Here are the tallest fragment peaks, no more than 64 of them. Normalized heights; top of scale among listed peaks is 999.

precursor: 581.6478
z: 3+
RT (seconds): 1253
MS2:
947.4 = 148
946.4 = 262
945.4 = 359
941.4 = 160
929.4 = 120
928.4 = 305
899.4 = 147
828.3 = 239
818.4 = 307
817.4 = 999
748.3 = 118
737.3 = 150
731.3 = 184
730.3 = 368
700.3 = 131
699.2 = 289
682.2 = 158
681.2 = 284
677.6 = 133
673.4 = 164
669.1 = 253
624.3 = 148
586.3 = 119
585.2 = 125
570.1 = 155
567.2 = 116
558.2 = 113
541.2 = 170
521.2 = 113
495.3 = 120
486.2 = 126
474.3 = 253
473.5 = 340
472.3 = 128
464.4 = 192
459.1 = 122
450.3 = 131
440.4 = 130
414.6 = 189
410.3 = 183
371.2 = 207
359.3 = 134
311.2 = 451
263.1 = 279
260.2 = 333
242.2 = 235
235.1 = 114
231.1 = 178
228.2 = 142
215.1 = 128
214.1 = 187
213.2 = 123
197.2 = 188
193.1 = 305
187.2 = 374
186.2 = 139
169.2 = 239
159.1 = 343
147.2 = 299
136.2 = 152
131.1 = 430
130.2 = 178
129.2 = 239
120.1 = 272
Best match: SATEPVNVQSGSNLVIK [99%]
Molecular formula: C74H127N21O27
Mass error: +0.3 ppm
Share of listed intensity explained: 49%
Cleavages seen: 13 of 16
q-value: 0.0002
Annotation: 129.2 -> y1-H2O, 131.1 -> a2, 147.2 -> y1, 159.1 -> b2, 242.2 -> y2-H2O or b3-H2O, 260.2 -> y2, 359.3 -> y3, 371.2 -> b4-H2O, 472.3 -> y4, 473.5 -> y9 2+, 486.2 -> b5, 567.2 -> b6-H2O, 585.2 -> b6, 673.4 -> y6, 681.2 -> b7-H2O, 682.2 -> b7-H2O isotope, 699.2 -> b7, 700.3 -> b7 isotope, 730.3 -> y7, 731.3 -> y7 isotope, 817.4 -> y8, 818.4 -> y8 isotope, 828.3 -> y16 2+, 945.4 -> y9, 946.4 -> y9 isotope

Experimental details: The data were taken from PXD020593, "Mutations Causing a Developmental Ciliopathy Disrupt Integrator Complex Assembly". Species listed for the study: Drosophila melanogaster and Homo sapiens. Proteins were cut into peptides with trypsin. The instrument in this experiment was Orbitrap Fusion. The fragment scans are low resolution (about ±0.5 m/z).